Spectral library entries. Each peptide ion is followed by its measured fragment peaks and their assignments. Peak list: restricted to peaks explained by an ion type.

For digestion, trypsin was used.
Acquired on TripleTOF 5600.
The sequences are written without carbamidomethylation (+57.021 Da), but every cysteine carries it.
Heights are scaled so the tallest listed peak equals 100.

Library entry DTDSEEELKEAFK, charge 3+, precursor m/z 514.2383
120.0808 ... 29 Imm-F; 189.0836 ... 52 a2; 217.0799 ... 33 b2; 314.1023 ... 24 b3-H2O; 365.2245 ... 29 y3; 476.2512 ... 19 y4-H2O; 494.2615 ... 24 y4; 552.7736 ... 14 y9-H2O++; 605.3096 ... 43 y10++; 622.3585 ... 33 y5
975.5271 ... 10 y8-H2O; 993.5161 ... 24 y8; 1324.6283 ... 100 y11
Est. probability: 99%